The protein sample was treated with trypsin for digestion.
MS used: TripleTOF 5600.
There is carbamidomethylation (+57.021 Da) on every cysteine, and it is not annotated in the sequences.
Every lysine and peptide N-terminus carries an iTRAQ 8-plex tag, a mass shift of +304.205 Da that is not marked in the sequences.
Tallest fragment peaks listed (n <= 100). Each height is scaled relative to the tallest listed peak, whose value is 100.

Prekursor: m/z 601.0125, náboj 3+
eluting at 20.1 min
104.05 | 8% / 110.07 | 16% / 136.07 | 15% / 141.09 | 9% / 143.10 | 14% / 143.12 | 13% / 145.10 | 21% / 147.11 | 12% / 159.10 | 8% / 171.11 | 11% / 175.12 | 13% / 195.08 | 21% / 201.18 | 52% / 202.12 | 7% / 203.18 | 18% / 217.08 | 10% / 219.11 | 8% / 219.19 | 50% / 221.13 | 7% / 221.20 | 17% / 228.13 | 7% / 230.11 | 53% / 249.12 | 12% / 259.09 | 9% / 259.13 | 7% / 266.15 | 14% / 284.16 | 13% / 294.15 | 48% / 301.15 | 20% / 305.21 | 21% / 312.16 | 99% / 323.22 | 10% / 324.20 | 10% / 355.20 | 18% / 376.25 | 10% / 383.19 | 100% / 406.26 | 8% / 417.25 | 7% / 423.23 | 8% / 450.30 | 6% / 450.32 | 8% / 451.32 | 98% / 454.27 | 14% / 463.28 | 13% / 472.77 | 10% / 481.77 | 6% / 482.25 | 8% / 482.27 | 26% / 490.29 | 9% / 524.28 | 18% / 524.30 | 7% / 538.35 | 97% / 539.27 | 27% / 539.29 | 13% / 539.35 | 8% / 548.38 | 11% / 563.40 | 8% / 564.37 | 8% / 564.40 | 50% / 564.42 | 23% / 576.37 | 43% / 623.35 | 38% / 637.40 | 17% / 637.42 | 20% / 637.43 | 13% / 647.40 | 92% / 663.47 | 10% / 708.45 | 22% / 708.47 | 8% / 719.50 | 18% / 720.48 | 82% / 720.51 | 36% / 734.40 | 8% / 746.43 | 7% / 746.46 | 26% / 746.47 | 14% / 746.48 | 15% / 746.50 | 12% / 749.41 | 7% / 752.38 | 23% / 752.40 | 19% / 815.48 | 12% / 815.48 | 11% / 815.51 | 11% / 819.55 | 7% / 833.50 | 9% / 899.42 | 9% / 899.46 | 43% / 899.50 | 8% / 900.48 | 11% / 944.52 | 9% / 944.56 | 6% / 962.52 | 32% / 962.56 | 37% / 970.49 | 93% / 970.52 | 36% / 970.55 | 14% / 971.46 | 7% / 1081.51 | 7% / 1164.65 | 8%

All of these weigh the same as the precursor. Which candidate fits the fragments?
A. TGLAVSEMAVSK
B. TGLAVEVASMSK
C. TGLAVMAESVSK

Which one? A, TGLAVSEMAVSK. Matched b and y ions stand at 12 for A, 7 for B and 9 for C.

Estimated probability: 0.99
Assigned peaks:
104.05: M immonium
305.21: intact tag
406.26: b1
451.32: y1
463.28: b2
538.35: y2
548.38: a3
576.37: b3
637.42: y3
647.40: b4
708.45: y4
746.47: b5
815.48: b6-H2O
833.50: b6
944.52: b7-H2O
962.56: b7
1164.65: b9